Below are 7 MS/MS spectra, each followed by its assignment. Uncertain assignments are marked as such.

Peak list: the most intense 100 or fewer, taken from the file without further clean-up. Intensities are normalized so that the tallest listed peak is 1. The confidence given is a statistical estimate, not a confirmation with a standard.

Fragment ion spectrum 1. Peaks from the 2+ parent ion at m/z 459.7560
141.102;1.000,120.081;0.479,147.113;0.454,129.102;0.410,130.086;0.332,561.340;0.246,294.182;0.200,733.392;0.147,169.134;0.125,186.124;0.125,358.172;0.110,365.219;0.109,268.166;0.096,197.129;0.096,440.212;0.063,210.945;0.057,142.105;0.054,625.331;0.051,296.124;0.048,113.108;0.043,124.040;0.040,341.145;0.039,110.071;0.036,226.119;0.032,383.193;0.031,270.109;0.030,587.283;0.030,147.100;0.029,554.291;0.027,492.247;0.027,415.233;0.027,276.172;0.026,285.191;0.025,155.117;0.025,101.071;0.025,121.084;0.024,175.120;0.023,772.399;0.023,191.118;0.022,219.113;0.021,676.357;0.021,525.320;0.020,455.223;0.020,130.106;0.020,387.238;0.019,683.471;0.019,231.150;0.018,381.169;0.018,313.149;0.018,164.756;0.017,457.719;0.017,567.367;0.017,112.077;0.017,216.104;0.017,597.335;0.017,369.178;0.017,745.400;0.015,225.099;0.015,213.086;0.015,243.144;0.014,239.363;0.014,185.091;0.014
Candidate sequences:
1. K(cam)GDPVAFK (confidence 0.60)
2. (cam)-KGDPVAFK (confidence 0.30)
Localization is not certain.
Labelled peaks (best match): Imm-F = 120.081 | Imm-F 13C = 121.084 | y1-H2O = 129.102 | y1-NH3 = 130.086 | y1-H2O 13C = 130.106 | y1 = 147.113 | internal PV-CO = 169.134 | internal DP-CO = 185.091 | internal PV = 197.129 | internal DP = 213.086 | b4-H2O++ = 219.113 | b2-NH3 = 226.119 | b2 = 243.144 | internal PVA = 268.166 | internal GDP = 270.109 | y2-H2O = 276.172 | y2 = 294.182 | b3-NH3 = 341.145 | b3 = 358.172 | y3 = 365.219 | internal GDPV = 369.178 | internal DPVA = 383.193 | internal PVAF = 415.233 | b4 = 455.223 | b5 = 554.291 | y5 = 561.340 | a6 = 597.335 | b6 = 625.331 | y6 = 676.357 | y7 = 733.392 | b7 = 772.399

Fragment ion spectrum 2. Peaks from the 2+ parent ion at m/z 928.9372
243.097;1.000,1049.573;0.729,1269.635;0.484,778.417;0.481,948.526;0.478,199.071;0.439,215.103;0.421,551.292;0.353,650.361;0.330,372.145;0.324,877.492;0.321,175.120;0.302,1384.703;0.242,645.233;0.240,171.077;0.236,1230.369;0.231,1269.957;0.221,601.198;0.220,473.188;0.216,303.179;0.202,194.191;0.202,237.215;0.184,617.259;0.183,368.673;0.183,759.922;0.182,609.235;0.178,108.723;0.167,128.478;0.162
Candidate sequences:
1. (+26)-TDETDGYTAVQVTFGAR (confidence 0.85)
2. another sequence or form (confidence 0.15)
Labelled peaks: y1 = 175.120 | a2 = 215.103 | b2 = 243.097 | y3 = 303.179 | b3 = 372.145 | b4 = 473.188 | y5 = 551.292 | b6 = 645.233 | y6 = 650.361 | y7 = 778.417 | y8 = 877.492 | y9 = 948.526 | y10 = 1049.573 | y12 = 1269.635 | y13 = 1384.703

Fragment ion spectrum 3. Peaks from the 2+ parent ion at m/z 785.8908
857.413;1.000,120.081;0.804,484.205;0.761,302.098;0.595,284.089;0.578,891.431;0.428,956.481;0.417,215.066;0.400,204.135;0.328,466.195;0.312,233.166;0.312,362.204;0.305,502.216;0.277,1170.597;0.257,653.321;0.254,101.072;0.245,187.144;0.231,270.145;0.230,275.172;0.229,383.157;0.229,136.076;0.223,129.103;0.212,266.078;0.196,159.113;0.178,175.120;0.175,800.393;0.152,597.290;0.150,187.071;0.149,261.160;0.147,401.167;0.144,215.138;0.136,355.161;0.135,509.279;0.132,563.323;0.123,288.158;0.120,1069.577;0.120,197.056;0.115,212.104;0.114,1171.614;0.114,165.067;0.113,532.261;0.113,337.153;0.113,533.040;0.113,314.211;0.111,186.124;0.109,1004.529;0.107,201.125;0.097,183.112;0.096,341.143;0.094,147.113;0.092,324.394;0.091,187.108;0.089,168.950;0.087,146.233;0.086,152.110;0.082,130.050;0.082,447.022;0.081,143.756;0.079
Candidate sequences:
1. (ac)-GDSVTLVGFGSFSAGK (confidence 0.90)
Labelled peaks: Imm-F = 120.081 | y1-H2O = 129.103 | y1 = 147.113 | internal VT-H2O = 183.112 | y2-H2O = 186.124 | a2 = 187.071 | y2-NH3 = 187.108 | internal TL-CO = 187.144 | b2-H2O = 197.056 | internal VT = 201.125 | y2 = 204.135 | b2 = 215.066 | internal TL = 215.138 | internal SVT-H2O = 270.145 | y3 = 275.172 | b3-H2O = 284.089 | internal SVT = 288.158 | b3 = 302.098 | y4 = 362.204 | b4-H2O = 383.157 | b4 = 401.167 | b5-H2O = 484.205 | b5 = 502.216 | y5 = 509.279 | b6-H2O = 597.290 | y7 = 653.321 | y8 = 800.393 | y9 = 857.413 | y10 = 956.481 | y11 = 1069.577

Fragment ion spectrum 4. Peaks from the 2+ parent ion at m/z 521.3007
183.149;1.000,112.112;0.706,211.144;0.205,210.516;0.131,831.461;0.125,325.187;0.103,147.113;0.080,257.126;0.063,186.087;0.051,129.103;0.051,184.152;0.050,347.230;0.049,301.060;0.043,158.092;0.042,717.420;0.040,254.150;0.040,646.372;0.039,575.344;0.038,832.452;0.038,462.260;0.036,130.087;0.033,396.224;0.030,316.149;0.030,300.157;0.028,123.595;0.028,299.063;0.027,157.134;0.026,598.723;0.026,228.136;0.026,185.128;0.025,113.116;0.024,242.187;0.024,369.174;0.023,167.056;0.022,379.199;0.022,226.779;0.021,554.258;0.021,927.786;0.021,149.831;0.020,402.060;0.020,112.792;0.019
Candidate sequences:
1. (+26)-ALNAALDSIK (confidence 0.80)
2. another sequence or form (confidence 0.20)
Labelled peaks: y1-H2O = 129.103 | y1-NH3 = 130.087 | y1 = 147.113 | internal AL-CO = 157.134 | internal NA-CO = 158.092 | a2 = 183.149 | a2 13C = 184.152 | internal AL = 185.128 | internal NA = 186.087 | b2 = 211.144 | internal LN = 228.136 | y2-H2O = 242.187 | internal NAA = 257.126 | internal ALD = 300.157 | internal LDS = 316.149 | b3 = 325.187 | y3 = 347.230 | b4-NH3 = 379.199 | b4 = 396.224 | y4 = 462.260 | y5 = 575.344 | y6 = 646.372 | y7 = 717.420 | y8 = 831.461

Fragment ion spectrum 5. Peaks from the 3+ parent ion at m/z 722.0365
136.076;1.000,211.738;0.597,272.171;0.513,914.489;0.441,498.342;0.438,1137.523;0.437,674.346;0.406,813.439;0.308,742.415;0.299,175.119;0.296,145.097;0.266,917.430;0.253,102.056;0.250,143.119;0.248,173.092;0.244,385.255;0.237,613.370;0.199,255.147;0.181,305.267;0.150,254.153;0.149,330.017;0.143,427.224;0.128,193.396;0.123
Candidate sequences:
1. (ac)-IRDLM(ox)TEYGLTAEDILPR (confidence 0.85)
2. another sequence or form (confidence 0.15)
Labelled peaks: Imm-E = 102.056 | Imm-Y = 136.076 | internal TA-CO = 145.097 | internal TA = 173.092 | y1 = 175.119 | y2-NH3 = 255.147 | y2 = 272.171 | y3 = 385.255 | b3 = 427.224 | y4 = 498.342 | y5 = 613.370 | y6 = 742.415 | y7 = 813.439 | y8 = 914.489 | b7 = 917.430 | b9 = 1137.523

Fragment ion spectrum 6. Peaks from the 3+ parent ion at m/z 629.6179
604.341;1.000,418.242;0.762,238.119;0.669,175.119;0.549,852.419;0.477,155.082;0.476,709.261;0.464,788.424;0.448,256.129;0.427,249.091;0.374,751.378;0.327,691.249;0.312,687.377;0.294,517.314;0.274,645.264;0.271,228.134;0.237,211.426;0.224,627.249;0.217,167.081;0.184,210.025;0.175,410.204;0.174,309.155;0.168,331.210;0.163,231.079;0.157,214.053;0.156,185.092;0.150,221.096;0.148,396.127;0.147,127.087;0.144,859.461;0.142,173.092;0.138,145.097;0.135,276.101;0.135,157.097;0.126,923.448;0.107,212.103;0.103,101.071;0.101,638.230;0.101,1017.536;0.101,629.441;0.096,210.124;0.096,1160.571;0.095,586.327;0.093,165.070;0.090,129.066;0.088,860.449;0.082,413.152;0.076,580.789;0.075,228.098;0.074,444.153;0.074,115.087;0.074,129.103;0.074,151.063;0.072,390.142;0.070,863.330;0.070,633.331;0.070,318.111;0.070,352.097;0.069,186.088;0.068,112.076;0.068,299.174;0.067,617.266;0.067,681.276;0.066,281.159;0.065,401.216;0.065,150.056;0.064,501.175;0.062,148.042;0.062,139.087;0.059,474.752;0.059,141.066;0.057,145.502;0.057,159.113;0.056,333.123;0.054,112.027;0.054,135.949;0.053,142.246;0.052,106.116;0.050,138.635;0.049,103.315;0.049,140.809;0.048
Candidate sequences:
1. M(diox)TMQGGAPGTATM(ox)SVSGVR (confidence 0.55)
2. MTM(diox)QGGAPGTATM(ox)SVSGVR (confidence 0.30)
Localization is not certain.
Labelled peaks (best match): Imm-Q = 101.071 | y1 = 175.119 | internal GGA = 186.088 | internal PGT-H2O = 238.119 | internal PGT = 256.129 | y3 = 331.210 | b3 = 396.127 | y4-NH3 = 401.216 | y4 = 418.242 | y5 = 517.314 | y12-H2O++ = 580.789 | y6-H2O = 586.327 | y6 = 604.341 | b6 = 638.230 | y7-CH4SO = 687.377 | b7-H2O = 691.249 | b7 = 709.261 | y7 = 751.378 | y8-CH4SO = 788.424 | y8 = 852.419 | y9-CH4SO = 859.461 | b9 = 863.330 | y11-CH4SO = 1017.536 | y12-H2O = 1160.571

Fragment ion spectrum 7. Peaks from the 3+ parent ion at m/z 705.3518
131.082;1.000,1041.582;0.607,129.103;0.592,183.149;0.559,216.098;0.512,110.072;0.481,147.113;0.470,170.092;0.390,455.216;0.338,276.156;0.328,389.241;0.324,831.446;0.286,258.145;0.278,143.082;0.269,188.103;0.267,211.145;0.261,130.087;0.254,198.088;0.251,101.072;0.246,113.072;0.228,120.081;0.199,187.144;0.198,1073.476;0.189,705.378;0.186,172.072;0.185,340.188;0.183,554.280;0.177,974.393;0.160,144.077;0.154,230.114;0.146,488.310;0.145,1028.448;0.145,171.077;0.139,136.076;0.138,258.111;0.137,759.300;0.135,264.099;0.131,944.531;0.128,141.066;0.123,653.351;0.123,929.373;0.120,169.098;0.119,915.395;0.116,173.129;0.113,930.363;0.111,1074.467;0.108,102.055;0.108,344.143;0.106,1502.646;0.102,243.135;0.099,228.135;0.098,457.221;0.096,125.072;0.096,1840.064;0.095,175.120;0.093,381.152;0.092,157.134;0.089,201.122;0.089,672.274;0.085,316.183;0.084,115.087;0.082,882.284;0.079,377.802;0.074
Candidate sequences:
1. (cam)-TGSSGFHQDVPLEDVVIEK (confidence 0.75)
2. another sequence or form (confidence 0.25)
Labelled peaks: Imm-Q = 101.072 | Imm-E = 102.055 | Imm-H = 110.072 | Imm-F = 120.081 | y1-H2O = 129.103 | y1-NH3 = 130.087 | a1 = 131.082 | y1 = 147.113 | internal PL-CO = 183.149 | a2 = 188.103 | b2-H2O = 198.088 | internal PL = 211.145 | b2 = 216.098 | internal LE = 243.135 | y2-H2O = 258.145 | y2 = 276.156 | internal PLE = 340.188 | internal EDV = 344.143 | internal HQD = 381.152 | y3 = 389.241 | internal PLED = 455.216 | y4 = 488.310 | internal PLEDV = 554.280 | internal PLEDVV = 653.351 | y7 = 831.446 | y8 = 944.531 | b9 = 974.393 | y9 = 1041.582 | b10 = 1073.476

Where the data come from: Species sampled: Cupriavidus necator H16. Protease used: trypsin. Measurements were performed with Q Exactive HF as the instrument. Peaks come from MaxQuant's processed lists, in which most multiply charged fragments are given as 1+.